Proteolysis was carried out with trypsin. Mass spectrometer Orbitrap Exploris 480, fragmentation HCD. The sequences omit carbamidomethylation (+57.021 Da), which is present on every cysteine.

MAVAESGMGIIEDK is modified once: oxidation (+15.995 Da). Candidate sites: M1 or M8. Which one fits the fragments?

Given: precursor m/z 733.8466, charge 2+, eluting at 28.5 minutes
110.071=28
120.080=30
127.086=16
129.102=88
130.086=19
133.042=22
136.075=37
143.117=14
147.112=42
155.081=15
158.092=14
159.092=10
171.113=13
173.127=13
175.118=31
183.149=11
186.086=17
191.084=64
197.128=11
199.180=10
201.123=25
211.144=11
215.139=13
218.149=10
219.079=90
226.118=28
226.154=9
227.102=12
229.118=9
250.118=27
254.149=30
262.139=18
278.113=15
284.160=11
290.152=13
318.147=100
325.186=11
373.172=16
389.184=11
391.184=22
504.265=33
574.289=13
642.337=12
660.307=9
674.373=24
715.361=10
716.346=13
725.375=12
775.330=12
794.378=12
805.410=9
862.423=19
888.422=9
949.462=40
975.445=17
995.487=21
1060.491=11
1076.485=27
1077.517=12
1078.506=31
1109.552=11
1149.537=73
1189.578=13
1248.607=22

site: M1 | peptide: M(+15.99)AVAESGMGIIEDK. Ion(s) b2 at 219.079, b3 at 318.147 and y11 at 1149.537: match for M1, no match for M8.

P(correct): 99%
Peak labels:
| m/z | ion |
|---|---|
| 129.10 | y1-H2O |
| 130.09 | y1-NH3 |
| 143.12 | int. AV-CO |
| 147.11 | y1 |
| 155.08 | b2-CH4SO |
| 171.11 | int. AV |
| 191.08 | a2 |
| 219.08 | b2 |
| 254.15 | b3-CH4SO |
| 262.14 | y2 |
| 290.15 | a3 |
| 318.15 | b3 |
| 325.19 | b4-CH4SO |
| 373.17 | y3-H2O |
| 389.18 | b4 |
| 391.18 | y3 |
| 504.27 | y4 |
| 674.37 | y6 |
| 805.41 | y7 |
| 862.42 | y8 |
| 949.46 | y9 |
| 1060.49 | y10-H2O |
| 1078.51 | y10 |
| 1149.54 | y11 |
| 1248.61 | y12 |